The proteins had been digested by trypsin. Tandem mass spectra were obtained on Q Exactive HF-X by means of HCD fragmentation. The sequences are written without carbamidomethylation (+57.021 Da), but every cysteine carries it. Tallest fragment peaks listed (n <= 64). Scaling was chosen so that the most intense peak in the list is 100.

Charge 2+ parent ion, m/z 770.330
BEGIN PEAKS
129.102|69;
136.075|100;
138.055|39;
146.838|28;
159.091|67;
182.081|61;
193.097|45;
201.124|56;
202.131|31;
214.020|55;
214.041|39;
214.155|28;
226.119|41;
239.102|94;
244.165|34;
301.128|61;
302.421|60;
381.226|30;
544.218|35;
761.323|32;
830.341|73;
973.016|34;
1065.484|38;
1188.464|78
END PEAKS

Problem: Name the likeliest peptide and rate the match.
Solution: YHQDTQGWGDIGY [99%]

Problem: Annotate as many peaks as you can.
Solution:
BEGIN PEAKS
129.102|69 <?>;
136.075|100 <immonium Y>;
138.055|39 <?>;
146.838|28 <?>;
159.091|67 <immonium W>;
182.081|61 <y1>;
193.097|45 <?>;
201.124|56 <?>;
202.131|31 <?>;
214.020|55 <?>;
214.041|39 <?>;
214.155|28 <?>;
226.119|41 <?>;
239.102|94 <y2>;
244.165|34 <?>;
301.128|61 <b2>;
302.421|60 <?>;
381.226|30 <?>;
544.218|35 <b4>;
761.323|32 <p-18^2+>;
830.341|73 <b7>;
973.016|34 <?>;
1065.484|38 <?>;
1188.464|78 <b10>
END PEAKS